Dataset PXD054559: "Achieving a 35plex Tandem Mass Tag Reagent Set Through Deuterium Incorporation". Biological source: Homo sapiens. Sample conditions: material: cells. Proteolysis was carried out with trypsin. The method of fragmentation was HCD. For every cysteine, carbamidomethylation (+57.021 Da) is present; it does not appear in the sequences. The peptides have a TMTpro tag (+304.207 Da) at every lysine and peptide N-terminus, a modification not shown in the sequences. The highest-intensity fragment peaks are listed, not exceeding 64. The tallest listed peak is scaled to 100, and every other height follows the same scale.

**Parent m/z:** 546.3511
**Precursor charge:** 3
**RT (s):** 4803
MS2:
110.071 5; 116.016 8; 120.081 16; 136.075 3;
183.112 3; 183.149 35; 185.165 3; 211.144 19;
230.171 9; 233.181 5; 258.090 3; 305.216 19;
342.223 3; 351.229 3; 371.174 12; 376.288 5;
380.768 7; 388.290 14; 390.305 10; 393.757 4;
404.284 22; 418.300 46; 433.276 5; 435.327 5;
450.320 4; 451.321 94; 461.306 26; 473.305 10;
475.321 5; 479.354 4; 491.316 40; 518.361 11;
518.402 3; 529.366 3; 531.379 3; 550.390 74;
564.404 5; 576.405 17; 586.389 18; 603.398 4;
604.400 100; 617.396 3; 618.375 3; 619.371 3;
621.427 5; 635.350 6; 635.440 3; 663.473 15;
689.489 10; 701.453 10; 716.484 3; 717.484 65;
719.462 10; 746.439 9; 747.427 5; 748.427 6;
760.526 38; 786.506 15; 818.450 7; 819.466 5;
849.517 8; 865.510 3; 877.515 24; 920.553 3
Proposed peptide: VSLICPLVK
Probability correct: 0.99
Modifications: only the fixed ones | Chemical formula: C63[13C]14H135N13[15N]4O18S | Error: +4.4 ppm | Share of listed intensity explained: 68% | Bonds covered: 8 of 8 | From protein: E3 SUMO-protein ligase PIAS4 (PIAS4, Q8N2W9) | Order not shown by the fragments: none
Assignments: y1 = 451.32; y2 = 550.39; y3 = 663.47; y4 = 760.53; y4(2+) = 380.77; y5 = 920.55; b1 = 404.28; b2 = 491.32; b3 = 604.40; b4 = 717.48; b5 = 877.52; b2-H2O = 473.31; b3-H2O = 586.39; a1 = 376.29; a3 = 576.41; a4 = 689.49; a5 = 849.52; int(PL-CO) = 183.15; int(PL) = 211.14; int(CP) = 258.09; int(ICP) = 371.17; whole tag = 305.22